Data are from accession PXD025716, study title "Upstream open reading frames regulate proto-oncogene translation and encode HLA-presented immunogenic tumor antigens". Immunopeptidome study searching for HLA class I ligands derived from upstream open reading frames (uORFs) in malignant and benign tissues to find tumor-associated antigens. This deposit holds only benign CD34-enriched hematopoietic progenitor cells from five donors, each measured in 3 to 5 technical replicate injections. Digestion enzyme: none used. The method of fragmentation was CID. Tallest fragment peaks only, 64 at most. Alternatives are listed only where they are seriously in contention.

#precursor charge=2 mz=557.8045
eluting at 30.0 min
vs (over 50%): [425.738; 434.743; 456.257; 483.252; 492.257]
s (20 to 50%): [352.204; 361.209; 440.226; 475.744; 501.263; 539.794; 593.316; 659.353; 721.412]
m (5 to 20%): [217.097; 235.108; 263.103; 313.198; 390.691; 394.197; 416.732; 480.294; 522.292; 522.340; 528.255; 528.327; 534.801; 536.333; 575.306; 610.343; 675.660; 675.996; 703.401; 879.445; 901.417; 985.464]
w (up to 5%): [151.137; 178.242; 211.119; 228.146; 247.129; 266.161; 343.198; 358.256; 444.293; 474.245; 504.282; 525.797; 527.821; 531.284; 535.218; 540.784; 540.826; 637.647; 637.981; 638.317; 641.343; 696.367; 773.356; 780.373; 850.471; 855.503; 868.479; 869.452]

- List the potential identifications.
  ARLDHKFDL (confidence 99%)

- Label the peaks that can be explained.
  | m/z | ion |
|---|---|
| 492.257 | b8 2+ |
| 456.257 | b4 |
| 434.743 | b7 2+ |
| 483.252 | b8-H2O 2+ |
| 425.738 | b7-H2O 2+ |
| 659.353 | y5 |
| 721.412 | b6 |
| 361.209 | b6 2+ |
| 593.316 | b5 |
| 352.204 | b6-H2O 2+ |
| 522.292 | y4 |
| 703.401 | b6-H2O |
| 263.103 | internal FD |
| 575.306 | b5-H2O |
| 394.197 | y3 |
| 528.255 | internal DHKF |
| 235.108 | internal FD-CO |
| 211.119 | b2-NH3 |
| 641.343 | y5-H2O |
| 266.161 | internal HK |
| 850.471 | b7-H2O |
| 228.146 | b2 |
| 247.129 | y2 |
| 504.282 | y4-H2O |
| 868.479 | b7 |
| 869.452 | y7-H2O |
Likely co-fragmented peptide: YQQPQQQPV, 2+, precursor 558.28. Ions: y3 343.198, y6 696.367, b6 773.356, b7 901.417